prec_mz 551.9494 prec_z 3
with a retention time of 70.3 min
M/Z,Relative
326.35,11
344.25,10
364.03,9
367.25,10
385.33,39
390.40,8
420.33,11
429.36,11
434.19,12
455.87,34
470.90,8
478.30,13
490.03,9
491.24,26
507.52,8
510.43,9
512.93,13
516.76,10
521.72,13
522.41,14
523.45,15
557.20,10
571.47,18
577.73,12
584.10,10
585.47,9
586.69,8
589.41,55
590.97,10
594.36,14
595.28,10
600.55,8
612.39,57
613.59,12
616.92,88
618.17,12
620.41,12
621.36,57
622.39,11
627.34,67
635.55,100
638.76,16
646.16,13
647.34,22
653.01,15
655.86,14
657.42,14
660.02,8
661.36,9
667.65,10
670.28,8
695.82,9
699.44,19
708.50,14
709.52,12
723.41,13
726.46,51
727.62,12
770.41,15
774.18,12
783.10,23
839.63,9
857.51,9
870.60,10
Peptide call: [+42.0106]-DWGKAVASANARPPTA
Est. probability: 80%
Neutral mass: 1652.826 Da
Identified fragments: 385.33 = y4, 612.39 = y6, 726.46 = y7, 478.30 = y10^2+, 627.34 = y13^2+, 655.86 = y14^2+, 344.25 = b2, 699.44 = b6, 770.41 = b7, 857.51 = b8, 429.36 = b8^2+, 635.55 = b12^2+, 783.10 = b15^2+, 367.25 = y4-H2O, 594.36 = y6-H2O, 455.87 = b9-H2O^2+, 613.59 = y6 isotope, 727.62 = y7 isotope

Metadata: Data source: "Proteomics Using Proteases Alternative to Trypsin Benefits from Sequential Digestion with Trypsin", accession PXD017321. Sample from Schizosaccharomyces pombe OY26. The sample: strain: oy26; material: whole cell lysate; extract: in-gel digest with AspN. Digestion enzyme: Asp-N. Recorded with CID fragmentation (instrument: LTQ Orbitrap Elite). Fragment m/z values are accurate only to about 0.5.